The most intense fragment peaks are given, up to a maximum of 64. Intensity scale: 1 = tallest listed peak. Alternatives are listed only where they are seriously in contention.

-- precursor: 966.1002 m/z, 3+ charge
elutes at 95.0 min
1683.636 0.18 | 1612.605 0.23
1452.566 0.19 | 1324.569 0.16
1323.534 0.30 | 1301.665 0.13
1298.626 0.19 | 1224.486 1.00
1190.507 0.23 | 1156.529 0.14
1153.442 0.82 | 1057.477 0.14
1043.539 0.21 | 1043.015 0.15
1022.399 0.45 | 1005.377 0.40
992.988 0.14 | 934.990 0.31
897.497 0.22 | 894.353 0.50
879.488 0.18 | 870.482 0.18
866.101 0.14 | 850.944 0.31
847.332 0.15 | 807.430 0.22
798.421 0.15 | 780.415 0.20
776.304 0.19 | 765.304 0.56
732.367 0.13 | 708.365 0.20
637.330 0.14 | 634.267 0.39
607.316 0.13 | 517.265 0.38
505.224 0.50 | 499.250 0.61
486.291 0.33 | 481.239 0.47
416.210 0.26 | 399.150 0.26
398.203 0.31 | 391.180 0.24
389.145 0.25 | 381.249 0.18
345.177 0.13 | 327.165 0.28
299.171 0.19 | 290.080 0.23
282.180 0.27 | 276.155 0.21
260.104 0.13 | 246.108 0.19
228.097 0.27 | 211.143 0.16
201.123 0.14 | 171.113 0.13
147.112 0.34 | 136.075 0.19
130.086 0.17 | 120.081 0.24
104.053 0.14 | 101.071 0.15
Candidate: SGTVATPLAVGMGAAC[Carbamidomethyl]EVAMQEMENDEK (firm)
Mods: carbamidomethylation on C16
Elemental formula: C117H194N32O45S4
Precursor mass error: +1.0 ppm
Matched intensity: 70%
Backbone bonds with an ion: 20 of 27
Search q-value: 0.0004
Observed mass: 2895.279 Da
Ion assignments: immonium Q at 101.071, immonium M at 104.053, y1-NH3 at 130.086, y1 at 147.112, int. VA at 171.113, int. TV at 201.123, int. PL at 211.143, b3-H2O at 228.097, b3 at 246.108, int. MQ at 260.104, y2 at 276.155, int. PLA at 282.180, int. C[Carbamidomethyl]E at 290.080, b4-H2O at 327.165, b4 at 345.177, int. PLAV at 381.249, int. C[Carbamidomethyl]EV at 389.145, y3 at 391.180, b5-H2O at 398.203, b5 at 416.210, b6-H2O at 499.250, y4 at 505.224, b6 at 517.265, y5 at 634.267, y6 at 765.304, b9-H2O at 780.415, b9 at 798.421, b10-H2O at 879.488, y7 at 894.353, b10 at 897.497, y8-NH3 at 1005.377, y8 at 1022.399, y9 at 1153.442, y22++ at 1190.507, y10 at 1224.486, y11 at 1323.534, y12 at 1452.566, y13 at 1612.605, y14 at 1683.636

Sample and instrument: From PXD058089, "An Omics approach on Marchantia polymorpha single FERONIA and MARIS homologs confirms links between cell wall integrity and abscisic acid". Sample organism: Marchantia polymorpha. Experimental condition: run type: fraction series; material: thallus with rhizoids; pooled conditions: Tak-1, Tak-2, Mpfer-1, Mpmri-1; extract: strong cation exchange fractionation; fraction: SCX fraction 5. Proteolysis: trypsin. Instrument: Q Exactive Plus; fragmentation: HCD.